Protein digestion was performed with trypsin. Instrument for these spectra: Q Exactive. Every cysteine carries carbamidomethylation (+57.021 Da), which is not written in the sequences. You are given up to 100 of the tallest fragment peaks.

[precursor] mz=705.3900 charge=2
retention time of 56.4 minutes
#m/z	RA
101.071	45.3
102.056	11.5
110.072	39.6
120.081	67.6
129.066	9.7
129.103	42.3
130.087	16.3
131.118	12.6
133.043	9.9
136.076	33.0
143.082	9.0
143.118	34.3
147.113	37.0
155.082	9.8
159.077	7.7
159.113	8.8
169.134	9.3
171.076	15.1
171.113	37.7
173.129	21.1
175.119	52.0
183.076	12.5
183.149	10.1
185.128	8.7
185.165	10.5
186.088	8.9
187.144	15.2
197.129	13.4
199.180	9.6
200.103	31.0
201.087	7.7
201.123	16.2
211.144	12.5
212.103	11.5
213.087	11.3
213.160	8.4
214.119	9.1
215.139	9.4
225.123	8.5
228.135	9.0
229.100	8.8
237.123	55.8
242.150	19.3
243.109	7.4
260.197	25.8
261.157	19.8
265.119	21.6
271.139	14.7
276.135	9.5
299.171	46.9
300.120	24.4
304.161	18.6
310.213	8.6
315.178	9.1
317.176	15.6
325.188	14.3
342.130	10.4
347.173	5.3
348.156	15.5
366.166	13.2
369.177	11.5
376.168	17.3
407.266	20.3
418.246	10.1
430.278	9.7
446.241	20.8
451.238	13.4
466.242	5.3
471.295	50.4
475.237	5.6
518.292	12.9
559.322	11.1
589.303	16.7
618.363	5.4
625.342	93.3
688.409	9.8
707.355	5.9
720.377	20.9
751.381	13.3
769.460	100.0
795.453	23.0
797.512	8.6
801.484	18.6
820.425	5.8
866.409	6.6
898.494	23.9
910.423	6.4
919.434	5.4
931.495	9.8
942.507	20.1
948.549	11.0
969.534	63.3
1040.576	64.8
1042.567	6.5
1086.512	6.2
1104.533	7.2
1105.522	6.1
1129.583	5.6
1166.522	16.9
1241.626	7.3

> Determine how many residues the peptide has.
14 residues long.

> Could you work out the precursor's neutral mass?
1408.765 Da = 2 × (m/z − 1.00728).

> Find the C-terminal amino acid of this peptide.
It is arginine (R).

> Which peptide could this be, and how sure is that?
AVAQAAEPLEAALR [99%]

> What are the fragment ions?
101.07,imm(Q)
102.06,imm(E)
143.12,a2
171.11,b2
175.12,y1
242.15,b3
271.14,internal AQA
299.17,internal VAQ
369.18,internal AAEP
430.28,y4
559.32,y5
720.38,b8-H2O
769.46,y7
898.49,y8
969.53,y9
1040.58,y10

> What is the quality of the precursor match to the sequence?
The calculated m/z comes out at 705.3910, for an error of -1.4 ppm.

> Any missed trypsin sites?
Missed cleavages: none.

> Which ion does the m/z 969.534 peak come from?
That's y9 at m/z 969.534, in other words the last 9 residues (AEPLEAALR), charge 1+.